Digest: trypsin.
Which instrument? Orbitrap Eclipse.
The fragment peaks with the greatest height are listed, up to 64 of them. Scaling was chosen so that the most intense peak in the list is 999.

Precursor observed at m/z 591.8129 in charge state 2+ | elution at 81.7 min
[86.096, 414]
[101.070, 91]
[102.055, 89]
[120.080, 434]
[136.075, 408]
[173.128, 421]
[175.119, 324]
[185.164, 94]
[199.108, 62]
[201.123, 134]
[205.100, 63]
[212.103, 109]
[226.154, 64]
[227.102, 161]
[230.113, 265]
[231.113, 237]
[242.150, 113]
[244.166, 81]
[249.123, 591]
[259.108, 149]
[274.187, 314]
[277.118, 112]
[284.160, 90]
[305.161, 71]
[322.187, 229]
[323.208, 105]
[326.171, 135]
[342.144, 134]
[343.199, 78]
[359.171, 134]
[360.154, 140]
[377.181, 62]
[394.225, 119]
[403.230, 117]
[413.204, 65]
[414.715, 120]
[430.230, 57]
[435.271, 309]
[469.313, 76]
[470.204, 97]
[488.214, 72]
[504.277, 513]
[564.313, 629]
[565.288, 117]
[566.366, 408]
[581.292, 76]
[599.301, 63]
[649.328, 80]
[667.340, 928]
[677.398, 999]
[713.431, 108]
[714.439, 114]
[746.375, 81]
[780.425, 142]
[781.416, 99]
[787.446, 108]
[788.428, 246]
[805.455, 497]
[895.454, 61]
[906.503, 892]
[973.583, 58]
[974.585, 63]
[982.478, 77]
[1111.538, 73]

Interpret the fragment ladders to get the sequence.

The precursor m/z of 591.8129 at charge 2+ translates to a neutral mass of 1181.611 Da.

The y-ion series, read from the C-terminus, with a start of 19.018 (water plus a proton):
y1 175.119: +156.101 = R
y2 322.187: +147.068 = F
y3 435.271: +113.084 = L/I
y4 564.313: +129.042 = E
y5 677.398: +113.085 = L/I
y6 805.455: +128.057 = Q
y7 906.503: +101.048 = T
Subtract the last y ion from the whole peptide (MH+): 276.12 = a gap that fits E + F (order open)

From these steps alone: [276.12]TQLELFR. Read L as L or I.

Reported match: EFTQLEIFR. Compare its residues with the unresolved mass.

Gap 276.12 -> EF (276.111)
Peptide mass: 1181.608 Da (calculated).

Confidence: very strong, 99%
Peak annotations: 175.119 = y1 +R, 322.187 = y2 +F, 435.271 = y3 +I, 564.313 = y4 +E, 677.398 = y5 +L, 805.455 = y6 +Q, 403.230 = y6^2+, 906.503 = y7 +T, 277.118 = b2 +EF, 305.161 = y2-NH3, 787.446 = y6-H2O, 788.428 = y6-NH3, 394.225 = y6-H2O^2+, 259.108 = b2-H2O, 360.154 = b3-H2O, 488.214 = b4-H2O, 102.055 = a1, 249.123 = a2, 212.103 = int. TQ-H2O, 230.113 = int. TQ, 242.150 = int. QL, 343.199 = int. TQL, 359.171 = int. FTQ-H2O, 377.181 = int. FTQ, 86.096 = Imm-L/I, 101.070 = Imm-Q, 120.080 = Imm-F